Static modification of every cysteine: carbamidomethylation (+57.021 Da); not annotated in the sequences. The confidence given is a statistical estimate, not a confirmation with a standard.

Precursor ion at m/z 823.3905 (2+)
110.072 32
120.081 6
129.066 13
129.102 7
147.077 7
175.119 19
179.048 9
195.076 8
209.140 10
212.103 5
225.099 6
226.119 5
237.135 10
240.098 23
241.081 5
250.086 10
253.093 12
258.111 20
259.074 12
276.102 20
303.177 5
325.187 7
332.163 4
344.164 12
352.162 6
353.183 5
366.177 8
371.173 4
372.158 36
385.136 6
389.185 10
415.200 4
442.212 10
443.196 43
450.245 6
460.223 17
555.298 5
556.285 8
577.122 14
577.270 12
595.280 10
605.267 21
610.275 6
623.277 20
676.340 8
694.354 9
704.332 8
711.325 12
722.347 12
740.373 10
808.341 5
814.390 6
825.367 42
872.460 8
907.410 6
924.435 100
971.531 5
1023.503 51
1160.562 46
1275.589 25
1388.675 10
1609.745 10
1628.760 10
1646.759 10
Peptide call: EQLDHVVNTCFQR (confidence 0.99)
Calculated mass: 1644.7678 Da | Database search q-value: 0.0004
Fragment ions:
- H immonium, 110.072
- F immonium, 120.081
- y1, 175.119
- internal HV-CO, 209.140
- internal DH-CO, 225.099
- internal HV, 237.135
- b2-H2O, 240.098
- b2-NH3, 241.081
- internal DH, 253.093
- b2, 258.111
- y2, 303.177
- internal DHV, 352.162
- b3-H2O, 353.183
- internal LDH, 366.177
- y3, 450.245
- a5, 595.280
- b5-H2O, 605.267
- y4, 610.275
- b5, 623.277
- a6, 694.354
- b6-H2O, 704.332
- y5, 711.325
- b6, 722.347
- y6-NH3, 808.341
- parent-H2O++, 814.390
- y6, 825.367
- y7-NH3, 907.410
- y7, 924.435
- y8, 1023.503
- y9, 1160.562
- y10, 1275.589
- y11, 1388.675

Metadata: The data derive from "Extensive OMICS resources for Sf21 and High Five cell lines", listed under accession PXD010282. Species in the dataset: Spodoptera frugiperda and Trichoplusia ni. Conditions of this sample: strain: Sf21; material: cells; extract: tryptic peptides, high pH reversed-phase prefractionated; method: MaxQuant Andromeda peak list, HCD FTMS. The protease used was trypsin. Processing: isotope clusters collapsed and converted to charge 1; other peaks left as measured.